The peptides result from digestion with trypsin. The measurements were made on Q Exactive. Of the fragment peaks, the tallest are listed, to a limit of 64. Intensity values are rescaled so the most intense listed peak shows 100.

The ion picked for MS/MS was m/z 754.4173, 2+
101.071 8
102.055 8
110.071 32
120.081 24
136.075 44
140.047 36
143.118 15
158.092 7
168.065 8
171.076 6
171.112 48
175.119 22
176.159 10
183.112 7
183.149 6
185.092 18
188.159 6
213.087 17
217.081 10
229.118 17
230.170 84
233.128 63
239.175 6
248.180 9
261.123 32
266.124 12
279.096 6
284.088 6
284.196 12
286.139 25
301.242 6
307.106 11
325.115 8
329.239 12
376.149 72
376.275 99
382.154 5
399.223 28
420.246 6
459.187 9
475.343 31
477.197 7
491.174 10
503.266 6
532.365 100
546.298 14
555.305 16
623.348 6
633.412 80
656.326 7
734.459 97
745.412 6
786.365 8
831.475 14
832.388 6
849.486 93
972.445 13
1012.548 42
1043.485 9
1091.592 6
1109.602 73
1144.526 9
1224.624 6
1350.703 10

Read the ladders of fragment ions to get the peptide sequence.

From precursor m/z 754.4173 and charge 2+, the neutral mass comes to 1506.820 Da.

y series, reading in from the C-terminus, initial value water plus a proton (19.018):
y1 376.275: +357.257 = K(+229.16)
y2 475.343: +99.068 = V
y3 532.365: +57.022 = G
y4 633.412: +101.047 = T
y5 734.459: +101.047 = T
y6 849.486: +115.027 = D
y7 1012.548: +163.062 = Y
y8 1109.602: +97.054 = P
y9 1224.624: +115.022 = D
Whole peptide (MH+) minus the last y ion: 283.20 = an unread stretch

b series, read from the N-terminus, beginning at a proton (1.007):
b2 171.112: +170.105 = maybe A + V, or G + L/I; order not shown
b3 284.196: +113.084 = L/I
b4 399.223: +115.027 = D

Combined: [170.105 Da]LDPYDTTGVK[+229.1629]. These steps give only the mass of each gap. L stands for leucine or isoleucine, which have the same mass.

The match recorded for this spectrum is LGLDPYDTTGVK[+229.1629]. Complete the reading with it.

The gap of 170.105 is LG, calculated 170.106.
Calculated mass 1506.813 Da; observed 1506.820 Da.

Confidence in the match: very high
Ions assigned: imm Y 136.075 | a2 143.118 | b2 171.112 | int DP-CO 185.092 | int DP 213.087 | int DT 217.081 | int LD 229.118 | whole tag 230.170 | int PY-CO 233.128 | int PY 261.123 | int YD 279.096 | b3 284.196 | int GLD 286.139 | int DPY 376.149 | y1 376.275 | b4 399.223 | y2 475.343 | int PYDT 477.197 | int DPYD 491.174 | y3 532.365 | y8-H2O++ 546.298 | y8++ 555.305 | y4 633.412 | y5 734.459 | prec-H2O++ 745.412 | y6-H2O 831.475 | y6 849.486 | y7 1012.548 | y8-H2O 1091.592 | y8 1109.602 | y9 1224.624